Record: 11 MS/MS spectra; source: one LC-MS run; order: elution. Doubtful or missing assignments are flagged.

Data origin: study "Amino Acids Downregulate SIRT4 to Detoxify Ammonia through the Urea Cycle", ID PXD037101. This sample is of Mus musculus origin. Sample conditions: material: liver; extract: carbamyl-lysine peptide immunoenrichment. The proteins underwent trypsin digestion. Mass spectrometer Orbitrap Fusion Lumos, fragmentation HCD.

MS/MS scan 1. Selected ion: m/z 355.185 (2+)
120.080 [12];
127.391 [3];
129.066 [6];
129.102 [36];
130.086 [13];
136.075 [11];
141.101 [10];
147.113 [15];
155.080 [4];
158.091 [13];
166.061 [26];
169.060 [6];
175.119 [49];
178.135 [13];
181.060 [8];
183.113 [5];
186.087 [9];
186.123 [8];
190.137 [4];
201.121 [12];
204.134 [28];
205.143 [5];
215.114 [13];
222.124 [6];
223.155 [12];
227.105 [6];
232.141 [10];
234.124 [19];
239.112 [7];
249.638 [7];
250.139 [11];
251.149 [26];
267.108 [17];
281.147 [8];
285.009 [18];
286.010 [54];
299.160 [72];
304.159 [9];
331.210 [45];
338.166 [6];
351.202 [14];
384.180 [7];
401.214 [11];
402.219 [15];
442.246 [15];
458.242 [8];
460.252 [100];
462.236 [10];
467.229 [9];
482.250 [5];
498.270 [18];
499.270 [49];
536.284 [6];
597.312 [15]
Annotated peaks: no ion series assigned
Match: none found

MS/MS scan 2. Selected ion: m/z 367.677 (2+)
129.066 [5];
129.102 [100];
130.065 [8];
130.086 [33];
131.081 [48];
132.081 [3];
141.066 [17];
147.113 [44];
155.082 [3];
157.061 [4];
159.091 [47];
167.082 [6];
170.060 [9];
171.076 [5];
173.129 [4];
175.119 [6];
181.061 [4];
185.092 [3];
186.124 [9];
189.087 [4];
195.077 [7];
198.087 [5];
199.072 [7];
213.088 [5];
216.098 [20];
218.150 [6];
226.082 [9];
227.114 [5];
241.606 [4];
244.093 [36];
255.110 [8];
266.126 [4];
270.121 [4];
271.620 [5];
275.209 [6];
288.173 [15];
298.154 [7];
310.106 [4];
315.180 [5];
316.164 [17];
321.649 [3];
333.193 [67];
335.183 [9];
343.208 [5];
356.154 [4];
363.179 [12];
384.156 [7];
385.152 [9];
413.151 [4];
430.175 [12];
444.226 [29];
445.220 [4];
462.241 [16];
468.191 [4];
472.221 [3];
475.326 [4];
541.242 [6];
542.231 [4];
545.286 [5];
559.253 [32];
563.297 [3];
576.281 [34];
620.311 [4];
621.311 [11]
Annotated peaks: no ion series assigned
Match: none found

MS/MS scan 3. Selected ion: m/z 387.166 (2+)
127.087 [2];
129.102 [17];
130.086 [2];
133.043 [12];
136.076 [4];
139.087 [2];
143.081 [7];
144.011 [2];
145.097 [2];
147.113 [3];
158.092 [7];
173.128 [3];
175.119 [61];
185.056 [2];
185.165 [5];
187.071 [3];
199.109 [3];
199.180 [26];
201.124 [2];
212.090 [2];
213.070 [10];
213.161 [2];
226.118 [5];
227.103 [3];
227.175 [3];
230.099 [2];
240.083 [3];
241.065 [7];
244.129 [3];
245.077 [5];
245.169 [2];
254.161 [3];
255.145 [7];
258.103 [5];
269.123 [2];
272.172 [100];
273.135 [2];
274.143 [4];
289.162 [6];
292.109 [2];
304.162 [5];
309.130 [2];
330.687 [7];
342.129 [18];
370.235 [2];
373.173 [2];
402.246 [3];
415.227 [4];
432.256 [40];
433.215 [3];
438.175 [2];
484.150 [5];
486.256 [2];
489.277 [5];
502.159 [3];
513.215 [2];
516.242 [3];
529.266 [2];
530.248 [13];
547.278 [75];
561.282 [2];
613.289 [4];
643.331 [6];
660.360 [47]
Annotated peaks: no ion series assigned
Match: no peptide assigned

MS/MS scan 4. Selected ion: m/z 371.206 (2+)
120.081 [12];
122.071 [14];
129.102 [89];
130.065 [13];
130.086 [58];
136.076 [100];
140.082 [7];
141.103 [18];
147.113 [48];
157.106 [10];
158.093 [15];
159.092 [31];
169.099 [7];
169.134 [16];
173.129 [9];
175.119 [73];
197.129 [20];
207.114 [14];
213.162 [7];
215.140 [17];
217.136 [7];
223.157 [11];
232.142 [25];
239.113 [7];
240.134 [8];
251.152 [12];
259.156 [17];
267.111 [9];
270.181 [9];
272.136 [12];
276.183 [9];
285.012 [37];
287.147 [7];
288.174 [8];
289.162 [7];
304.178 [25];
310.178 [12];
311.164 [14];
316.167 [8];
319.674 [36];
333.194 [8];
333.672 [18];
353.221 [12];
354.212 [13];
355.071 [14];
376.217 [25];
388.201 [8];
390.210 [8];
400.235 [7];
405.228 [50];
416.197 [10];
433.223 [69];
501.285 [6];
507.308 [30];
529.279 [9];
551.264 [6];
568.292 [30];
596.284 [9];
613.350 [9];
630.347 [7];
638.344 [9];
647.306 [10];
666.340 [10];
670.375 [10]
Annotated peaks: no ion series assigned
Match: unidentified

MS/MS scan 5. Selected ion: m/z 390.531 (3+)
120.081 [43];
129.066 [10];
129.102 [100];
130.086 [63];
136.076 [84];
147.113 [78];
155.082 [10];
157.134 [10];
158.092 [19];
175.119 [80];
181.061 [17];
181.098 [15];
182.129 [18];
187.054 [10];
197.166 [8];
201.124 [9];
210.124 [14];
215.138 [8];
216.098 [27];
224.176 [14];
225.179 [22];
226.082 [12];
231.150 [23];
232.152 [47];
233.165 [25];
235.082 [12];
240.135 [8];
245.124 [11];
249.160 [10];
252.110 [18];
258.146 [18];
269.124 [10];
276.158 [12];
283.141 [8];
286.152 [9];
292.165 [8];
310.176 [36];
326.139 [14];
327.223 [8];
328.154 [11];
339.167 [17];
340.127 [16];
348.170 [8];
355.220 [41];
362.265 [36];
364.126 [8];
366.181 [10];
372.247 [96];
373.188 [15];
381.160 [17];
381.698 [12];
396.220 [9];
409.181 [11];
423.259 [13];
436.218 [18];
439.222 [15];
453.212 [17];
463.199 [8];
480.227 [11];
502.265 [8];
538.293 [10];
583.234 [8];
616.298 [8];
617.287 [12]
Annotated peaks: no ion series assigned
Match: no reliable match

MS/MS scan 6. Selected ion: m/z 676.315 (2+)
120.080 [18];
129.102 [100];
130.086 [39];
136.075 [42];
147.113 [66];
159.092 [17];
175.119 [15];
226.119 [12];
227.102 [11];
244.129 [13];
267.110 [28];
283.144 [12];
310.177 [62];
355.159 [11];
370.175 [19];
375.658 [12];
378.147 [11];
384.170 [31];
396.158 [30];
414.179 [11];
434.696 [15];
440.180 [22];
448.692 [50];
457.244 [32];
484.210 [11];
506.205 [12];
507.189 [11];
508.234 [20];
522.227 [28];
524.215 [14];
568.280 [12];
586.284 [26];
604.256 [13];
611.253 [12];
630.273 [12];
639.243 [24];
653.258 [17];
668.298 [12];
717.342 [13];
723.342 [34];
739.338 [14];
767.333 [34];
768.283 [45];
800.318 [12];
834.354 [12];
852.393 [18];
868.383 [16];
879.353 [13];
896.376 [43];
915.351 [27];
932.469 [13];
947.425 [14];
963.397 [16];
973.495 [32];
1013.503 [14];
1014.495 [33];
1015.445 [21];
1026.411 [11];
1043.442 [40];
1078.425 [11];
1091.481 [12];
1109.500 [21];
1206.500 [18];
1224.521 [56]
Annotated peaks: no ion series assigned
Match: unassigned

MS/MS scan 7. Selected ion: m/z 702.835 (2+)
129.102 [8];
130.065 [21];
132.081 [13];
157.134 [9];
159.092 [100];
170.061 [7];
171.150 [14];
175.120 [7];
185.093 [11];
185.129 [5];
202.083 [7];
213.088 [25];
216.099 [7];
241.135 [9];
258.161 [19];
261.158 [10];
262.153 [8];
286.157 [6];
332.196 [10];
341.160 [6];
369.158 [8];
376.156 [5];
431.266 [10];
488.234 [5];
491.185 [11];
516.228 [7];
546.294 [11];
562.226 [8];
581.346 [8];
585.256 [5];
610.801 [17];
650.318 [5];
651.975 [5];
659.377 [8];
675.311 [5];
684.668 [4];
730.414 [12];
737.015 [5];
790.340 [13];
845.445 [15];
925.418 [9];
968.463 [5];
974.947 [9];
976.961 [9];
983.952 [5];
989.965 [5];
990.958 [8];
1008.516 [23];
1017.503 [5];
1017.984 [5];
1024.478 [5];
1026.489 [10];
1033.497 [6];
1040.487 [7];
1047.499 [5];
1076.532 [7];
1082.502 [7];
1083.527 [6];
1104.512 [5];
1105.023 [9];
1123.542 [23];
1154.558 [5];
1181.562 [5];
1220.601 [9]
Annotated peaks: 175.12 [y1 +R], 1047.50 [y11], 1104.51 [y12 +G], 341.16 [b4-17]
Match: GSRGSAGSDGFPGPR (low)

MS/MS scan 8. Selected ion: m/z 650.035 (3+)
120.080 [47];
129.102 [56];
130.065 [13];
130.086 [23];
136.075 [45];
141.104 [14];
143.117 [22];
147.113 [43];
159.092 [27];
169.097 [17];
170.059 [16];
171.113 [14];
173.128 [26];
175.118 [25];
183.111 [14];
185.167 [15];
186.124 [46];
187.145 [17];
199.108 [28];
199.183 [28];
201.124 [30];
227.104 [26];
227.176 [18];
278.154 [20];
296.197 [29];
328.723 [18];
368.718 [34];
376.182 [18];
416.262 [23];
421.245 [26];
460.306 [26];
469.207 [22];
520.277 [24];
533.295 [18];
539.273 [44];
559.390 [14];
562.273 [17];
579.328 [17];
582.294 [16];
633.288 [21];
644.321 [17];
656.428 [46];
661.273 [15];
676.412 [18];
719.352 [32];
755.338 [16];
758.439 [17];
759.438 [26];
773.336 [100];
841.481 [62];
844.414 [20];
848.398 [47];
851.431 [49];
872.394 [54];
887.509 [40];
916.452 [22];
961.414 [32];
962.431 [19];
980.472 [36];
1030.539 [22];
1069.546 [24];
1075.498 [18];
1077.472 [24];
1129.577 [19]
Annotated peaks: no ion series assigned
Match: unknown

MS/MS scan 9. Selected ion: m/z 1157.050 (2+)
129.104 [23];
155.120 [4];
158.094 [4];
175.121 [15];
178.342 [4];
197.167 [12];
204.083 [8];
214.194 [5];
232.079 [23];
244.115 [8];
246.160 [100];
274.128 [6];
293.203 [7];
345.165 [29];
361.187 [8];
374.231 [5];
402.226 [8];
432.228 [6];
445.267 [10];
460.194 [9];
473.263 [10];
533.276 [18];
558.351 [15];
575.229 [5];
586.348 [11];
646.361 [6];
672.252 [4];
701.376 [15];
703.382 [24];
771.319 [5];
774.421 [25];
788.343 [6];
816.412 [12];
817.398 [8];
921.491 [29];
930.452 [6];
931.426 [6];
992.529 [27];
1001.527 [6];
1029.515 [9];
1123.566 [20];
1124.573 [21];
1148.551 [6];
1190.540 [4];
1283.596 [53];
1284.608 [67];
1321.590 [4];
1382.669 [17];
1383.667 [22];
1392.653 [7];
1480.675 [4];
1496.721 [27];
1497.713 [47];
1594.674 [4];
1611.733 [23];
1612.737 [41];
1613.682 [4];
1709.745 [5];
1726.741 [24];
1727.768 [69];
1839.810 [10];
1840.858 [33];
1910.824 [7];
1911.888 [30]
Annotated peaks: 175.12 [y1 +R], 246.16 [y2 +A], 361.19 [y3 +D], 432.23 [y4 +A], 533.28 [y5 +T], 646.36 [y6 +L], 703.38 [y7 +G], 774.42 [y8 +A], 921.49 [y9 +F], 992.53 [y10 +A], 1123.57 [y11 +M], 1283.60 [y12 +C(cam)], 1382.67 [y13 +V], 1496.72 [y14 +N], 1611.73 [y15 +D], 402.23 [b3 +KIC(cam)], 473.26 [b4 +A], 586.35 [b5 +L], 701.38 [b6 +D], 816.41 [b7 +D], 930.45 [b8 +N], 1029.52 [b9 +V], 158.09 [y1-17], 1709.75 [y16-17], 214.19 [a2], 374.23 [a3], 445.27 [a4], 558.35 [a5], 1001.53 [a9], 204.08 [int. C(cam)A-28], 232.08 [int. C(cam)A], 274.13 [int. IC(cam)], 345.17 [int. IC(cam)A], 460.19 [int. C(cam)ALD], 1124.57 [y11 13C], 1284.61 [y12 13C], 1383.67 [y13 13C], 1497.71 [y14 13C], 1612.74 [y15 13C]
Match: KIC(cam)ALDDNVC(cam)MAFAGLTADAR at M+1 (high)
Theoretical neutral mass: 2311.0759 Da; Residues whose order the peaks leave open: K1-C3

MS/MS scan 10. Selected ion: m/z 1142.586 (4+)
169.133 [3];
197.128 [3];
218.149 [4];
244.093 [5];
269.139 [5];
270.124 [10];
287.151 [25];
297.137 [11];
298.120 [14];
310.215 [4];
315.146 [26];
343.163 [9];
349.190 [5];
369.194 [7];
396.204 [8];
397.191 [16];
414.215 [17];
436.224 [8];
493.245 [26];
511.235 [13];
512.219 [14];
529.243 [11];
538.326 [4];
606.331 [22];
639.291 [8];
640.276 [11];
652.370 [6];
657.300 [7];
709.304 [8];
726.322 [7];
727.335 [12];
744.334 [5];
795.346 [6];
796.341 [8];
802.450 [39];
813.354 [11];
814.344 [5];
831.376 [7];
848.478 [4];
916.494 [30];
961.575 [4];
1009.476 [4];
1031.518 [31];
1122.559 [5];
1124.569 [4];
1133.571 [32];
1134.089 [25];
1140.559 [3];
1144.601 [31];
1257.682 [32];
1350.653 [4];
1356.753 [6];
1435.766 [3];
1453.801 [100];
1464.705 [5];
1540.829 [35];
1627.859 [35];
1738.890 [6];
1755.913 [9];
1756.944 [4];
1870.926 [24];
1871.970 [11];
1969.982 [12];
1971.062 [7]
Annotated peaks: no ion series assigned
Match: no reliable match

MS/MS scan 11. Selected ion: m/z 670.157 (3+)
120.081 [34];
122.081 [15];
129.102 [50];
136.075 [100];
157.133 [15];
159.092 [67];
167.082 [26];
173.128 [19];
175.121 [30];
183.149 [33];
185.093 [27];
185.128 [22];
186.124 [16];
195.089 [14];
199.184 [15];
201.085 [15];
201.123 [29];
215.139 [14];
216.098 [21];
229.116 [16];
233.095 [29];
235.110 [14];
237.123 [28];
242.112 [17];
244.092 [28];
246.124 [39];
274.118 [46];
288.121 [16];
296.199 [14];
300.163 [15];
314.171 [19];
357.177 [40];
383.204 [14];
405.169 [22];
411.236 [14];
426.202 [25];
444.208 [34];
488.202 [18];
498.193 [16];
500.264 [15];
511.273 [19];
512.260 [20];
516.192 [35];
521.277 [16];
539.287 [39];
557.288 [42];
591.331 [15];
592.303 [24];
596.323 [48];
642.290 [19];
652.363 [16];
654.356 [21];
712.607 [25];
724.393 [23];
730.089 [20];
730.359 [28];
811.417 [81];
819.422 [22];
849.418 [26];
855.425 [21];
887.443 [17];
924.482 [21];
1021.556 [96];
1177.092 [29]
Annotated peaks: no ion series assigned
Match: unidentified